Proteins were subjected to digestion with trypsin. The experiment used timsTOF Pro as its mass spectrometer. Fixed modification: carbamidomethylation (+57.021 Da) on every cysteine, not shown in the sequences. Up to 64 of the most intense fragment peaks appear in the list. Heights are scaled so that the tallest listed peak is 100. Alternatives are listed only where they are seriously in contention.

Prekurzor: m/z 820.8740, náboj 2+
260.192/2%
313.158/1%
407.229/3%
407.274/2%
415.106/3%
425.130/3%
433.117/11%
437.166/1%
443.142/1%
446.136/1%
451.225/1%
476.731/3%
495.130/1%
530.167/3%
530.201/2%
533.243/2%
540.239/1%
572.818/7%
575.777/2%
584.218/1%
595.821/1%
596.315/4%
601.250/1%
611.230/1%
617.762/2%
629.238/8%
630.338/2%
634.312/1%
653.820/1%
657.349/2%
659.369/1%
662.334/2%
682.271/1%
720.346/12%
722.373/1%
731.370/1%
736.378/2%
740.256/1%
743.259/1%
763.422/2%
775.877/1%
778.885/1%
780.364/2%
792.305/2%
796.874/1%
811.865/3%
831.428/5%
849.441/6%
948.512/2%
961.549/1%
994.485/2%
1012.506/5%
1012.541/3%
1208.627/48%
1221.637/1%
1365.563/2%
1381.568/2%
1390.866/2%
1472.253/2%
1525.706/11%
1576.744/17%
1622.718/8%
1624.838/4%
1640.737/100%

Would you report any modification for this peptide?
Yes. Mods: oxidation on M12.

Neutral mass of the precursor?
1639.733 Da, the result of (m/z minus 1.00728) times 2.

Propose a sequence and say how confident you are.
DSDDPVYKDAQM[Oxidation]IK [firm, 99%]

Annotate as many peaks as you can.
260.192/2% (y2)
313.158/1% (?)
407.229/3% (y3)
407.274/2% (?)
415.106/3% (b4-H2O)
425.130/3% (?)
433.117/11% (b4)
437.166/1% (?)
443.142/1% (?)
446.136/1% (?)
451.225/1% (?)
476.731/3% (?)
495.130/1% (?)
530.167/3% (b5)
530.201/2% (?)
533.243/2% (?)
540.239/1% (?)
572.818/7% (?)
575.777/2% (?)
584.218/1% (?)
595.821/1% (y10-H2O^2+)
596.315/4% (y10-NH3^2+)
601.250/1% (?)
611.230/1% (b6-H2O)
617.762/2% (b11^2+)
629.238/8% (b6)
630.338/2% (?)
634.312/1% (?)
653.820/1% (y11-NH3^2+)
657.349/2% (y6-CH4SO)
659.369/1% (?)
662.334/2% (y11^2+)
682.271/1% (b12-H2O^2+)
720.346/12% (?)
722.373/1% (?)
731.370/1% (?)
736.378/2% (?)
740.256/1% (?)
743.259/1% (?)
763.422/2% (?)
775.877/1% (?)
778.885/1% (?)
780.364/2% (?)
792.305/2% (b7)
796.874/1% (?)
811.865/3% (prec-H2O^2+)
831.428/5% (y7-H2O)
849.441/6% (y7)
948.512/2% (y8-CH4SO)
961.549/1% (?)
994.485/2% (y8-H2O)
1012.506/5% (y8)
1012.541/3% (?)
1208.627/48% (y10)
1221.637/1% (?)
1365.563/2% (?)
1381.568/2% (b12)
1390.866/2% (?)
1472.253/2% (?)
1525.706/11% (y13)
1576.744/17% (?)
1622.718/8% (?)
1624.838/4% (?)
1640.737/100% (prec)

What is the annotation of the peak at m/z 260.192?
m/z: 260.192 | Ion: y2 | Description: the last 2 residues (IK), charge 1+